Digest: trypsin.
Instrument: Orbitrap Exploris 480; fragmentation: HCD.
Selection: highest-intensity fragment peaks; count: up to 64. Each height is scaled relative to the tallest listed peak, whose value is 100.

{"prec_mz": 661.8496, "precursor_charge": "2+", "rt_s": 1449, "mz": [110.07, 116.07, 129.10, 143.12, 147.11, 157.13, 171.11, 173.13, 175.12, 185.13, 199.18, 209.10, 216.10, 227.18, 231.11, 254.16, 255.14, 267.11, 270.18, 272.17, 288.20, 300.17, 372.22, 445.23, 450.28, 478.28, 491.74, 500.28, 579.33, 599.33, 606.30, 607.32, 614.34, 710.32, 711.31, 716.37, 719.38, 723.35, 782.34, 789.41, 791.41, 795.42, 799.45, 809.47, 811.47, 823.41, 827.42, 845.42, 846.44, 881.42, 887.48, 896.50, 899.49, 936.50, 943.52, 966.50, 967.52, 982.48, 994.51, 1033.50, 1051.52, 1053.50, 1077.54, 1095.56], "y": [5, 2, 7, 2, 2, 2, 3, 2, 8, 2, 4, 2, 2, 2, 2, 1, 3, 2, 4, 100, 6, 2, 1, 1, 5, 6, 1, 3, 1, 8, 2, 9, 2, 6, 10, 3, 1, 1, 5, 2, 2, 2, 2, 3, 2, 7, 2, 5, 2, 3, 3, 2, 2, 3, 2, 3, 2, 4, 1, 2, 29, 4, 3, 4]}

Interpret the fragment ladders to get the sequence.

With m/z 661.8496 and charge 2+, the precursor has a neutral mass of 1321.685 Da.

y ladder, read from the C-terminal end, beginning with water plus a proton (19.018):
y1 175.12: +156.10 = R
y2 272.17: +97.05 = P
y4 500.28: +228.11 = a gap that may be D + L/I, or E + V, or M + P (this step gives no order)
y6 716.37: +216.09 = a gap that may be C + L/I, or D + T, or E + S (this step gives no order)
y7 845.42: +129.05 = E
y8 982.48: +137.06 = H
y9 1053.50: +71.02 = A
Step from the last y ion to MH+: 269.19 = a gap that may be L/I + R (this step gives no order)

b ladder, starting at 1.007 for a proton, read from the N-terminus:
b2 171.11: +170.10 = a gap that may be A + V, or G + L/I (this step gives no order)
b3 270.18: +99.07 = V
b5 478.28: +208.10 = a gap that may be A + H (this step gives no order)
b6 607.32: +129.04 = E
b7 710.32: +103.00 = C
b8 823.41: +113.09 = L/I
b9 936.50: +113.09 = L/I
b10 1051.52: +115.02 = D
MH+ - H2O - last b ion: 253.16 = a gap that may be P + R (this step gives no order)

Result: [gap 170.10]VAHECLLDPR, incomplete where a mass is shown. Read L as L or I.

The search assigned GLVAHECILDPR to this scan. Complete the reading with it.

170.10 Da is GL, whose residues add up to 170.106.
Peptide mass: 1321.681 Da (calculated).

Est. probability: 99%
Fragment assignments:
y1+ 175.12
y2+ 272.17
y4+ 500.28
y6+ 716.37
y7+ 845.42
y8+ 982.48
y8++ 491.74
y9+ 1053.50
b2+ 171.11
b3+ 270.18
b5+ 478.28
b6+ 607.32
b7+ 710.32
b8+ 823.41
b9+ 936.50
b10+ 1051.52
y2-H2O+ 254.16
y2-NH3+ 255.14
a2+ 143.12
a5+ 450.28
a6+ 579.33
IL-CO internal 199.18
AH internal 209.10
IL internal 227.18
HE internal 267.11
H immonium 110.07